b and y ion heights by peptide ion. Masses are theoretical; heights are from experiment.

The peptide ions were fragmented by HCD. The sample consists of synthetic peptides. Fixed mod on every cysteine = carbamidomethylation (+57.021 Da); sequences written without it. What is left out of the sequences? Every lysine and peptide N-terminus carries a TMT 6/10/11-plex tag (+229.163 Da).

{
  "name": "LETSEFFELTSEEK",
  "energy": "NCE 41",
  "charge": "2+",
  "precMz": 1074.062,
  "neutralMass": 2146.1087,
  "mzs": [343.254,376.276,472.297,505.318,573.345,634.361,660.377,721.393,789.419,822.441,935.525,936.488,1064.567,1083.556,1211.636,1212.599,1325.683,1358.704],
  "intensities": [67,80,96,40,36,22,33,32,100,31,24,61,14,33,12,53,8,6],
  "ion": ["b1","y1","b2","y2","b3","y3","b4","y4","b5","y5","y6","b6","y7","b7","y8","b8","b9","y9"]
}

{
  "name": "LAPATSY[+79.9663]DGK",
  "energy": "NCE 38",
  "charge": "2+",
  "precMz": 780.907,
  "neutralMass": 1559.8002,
  "mzs": [343.254,376.276,414.291,433.297,490.220,511.344,548.324,574.265,582.381,609.784,683.429,770.461,791.354,878.386,979.434,1050.471,1128.518,1147.523,1185.539,1218.561],
  "intensities": [83,12,100,80,3,4,10,9,10,3,6,3,5,11,12,7,11,39,2,13],
  "ion": ["b1","y1","b2","y2","y6++","b3","y3","y8++","b4","y9++","b5","b6","y4","y5","y6","y7","b8","y8","b9","y9"]
}

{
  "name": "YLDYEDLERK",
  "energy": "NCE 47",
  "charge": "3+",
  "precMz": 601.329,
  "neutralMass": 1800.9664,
  "mzs": [266.692,331.213,376.276,387.755,393.234,445.269,506.318,509.790,532.377,591.322,621.345,648.835,774.503,784.408,889.530,913.450,1018.573,1028.477,1141.562,1181.636,1270.604],
  "intensities": [20,4,74,40,71,6,25,1,3,7,100,1,4,11,1,5,1,13,2,2,2],
  "ion": ["y2++","y3++","y1","y4++","b1","y5++","b2","y6++","y2","y7++","b3","y8++","y4","b4","y5","b5","y6","b6","b7","y7","b8"]
}

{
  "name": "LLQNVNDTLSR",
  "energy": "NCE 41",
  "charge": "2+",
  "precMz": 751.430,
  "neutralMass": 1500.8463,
  "mzs": [175.119,262.151,343.254,375.235,456.338,476.283,584.397,591.310,698.440,705.353,797.508,804.421,911.551,918.464,1026.578,1046.522,1127.626,1159.607],
  "intensities": [56,13,87,10,52,100,43,7,58,8,15,7,7,9,18,9,4,14],
  "ion": ["y1","y2","b1","y3","b2","y4","b3","y5","b4","y6","b5","y7","b6","y8","b7","y9","b8","y10"]
}

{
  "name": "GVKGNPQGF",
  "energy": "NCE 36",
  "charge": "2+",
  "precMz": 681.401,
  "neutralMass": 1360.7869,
  "mzs": [166.086,223.108,287.192,351.166,386.260,400.773,448.219,457.795,506.321,570.351,598.861,743.518,800.539,914.582,976.541,1075.610],
  "intensities": [3,1,10,3,11,8,17,100,20,54,22,8,8,46,7,3],
  "ion": ["y1","y2","b1","y3","b2","b4++","y4","b5++","b6++","b7++","b8++","b3","b4","b5","y7","y8"]
}

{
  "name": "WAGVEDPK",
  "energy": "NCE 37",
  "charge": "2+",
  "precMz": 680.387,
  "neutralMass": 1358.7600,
  "mzs": [376.276,416.250,473.328,487.287,544.308,588.355,643.377,717.398,772.419,873.488,887.446,944.525],
  "intensities": [7,17,100,9,9,3,6,2,5,2,29,3],
  "ion": ["y1","b1","y2","b2","b3","y3","b4","y4","b5","y6","b6","y7"]
}

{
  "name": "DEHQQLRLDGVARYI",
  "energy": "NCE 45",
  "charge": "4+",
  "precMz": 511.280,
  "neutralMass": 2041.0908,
  "mzs": [132.102,295.165,306.153,345.197,370.182,379.539,451.266,455.576,474.240,474.583,490.754,522.303,531.284,531.806,588.348,611.299,621.372,652.378,678.393,682.860,711.370,716.407,739.357,760.905,793.420,906.504],
  "intensities": [4,8,12,95,19,2,3,2,100,2,4,19,2,10,7,28,5,11,35,8,7,10,4,3,15,6],
  "ion": ["y1","y2","b3++","b1","b4++","b7+++","y3","b9+++","b2","b10+++","b6++","y4","b12+++","y9++","y10++","b3","y5","y11++","y6","b9++","b10++","y12++","b4","b11++","y7","y8"]
}

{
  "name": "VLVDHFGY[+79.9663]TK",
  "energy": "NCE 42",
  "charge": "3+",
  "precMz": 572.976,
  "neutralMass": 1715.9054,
  "mzs": [329.239,376.276,389.191,397.242,442.323,462.725,470.776,477.323,499.287,531.255,541.391,620.802,656.418,720.353,777.375,793.477,924.443],
  "intensities": [22,35,1,22,27,2,1,18,4,2,13,1,100,7,30,5,9],
  "ion": ["b1","y1","y4++","b5++","b2","y5++","b6++","y2","b7++","y6++","b3","b8++","b4","y3","y4","b5","y5"]
}

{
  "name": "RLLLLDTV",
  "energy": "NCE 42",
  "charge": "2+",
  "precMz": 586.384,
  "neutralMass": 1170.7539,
  "mzs": [118.086,219.134,363.265,386.271,419.807,477.321,499.355,527.845,612.439,725.523,838.608,953.635],
  "intensities": [6,15,19,11,14,100,3,7,11,21,6,16],
  "ion": ["y1","y2","b4++","b1","b5++","b6++","b2","b7++","b3","b4","b5","b6"]
}

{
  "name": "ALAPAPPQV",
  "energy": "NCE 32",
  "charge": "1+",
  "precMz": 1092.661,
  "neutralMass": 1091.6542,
  "mzs": [246.145,301.207,343.198,414.291,440.250,485.328,511.287,582.381,608.340,653.418,679.377,750.471,975.582],
  "intensities": [2,13,13,29,100,58,2,9,7,37,3,1,1],
  "ion": ["y2","b1","y3","b2","y4","b3","y5","b4","y6","b5","y7","b6","b8"]
}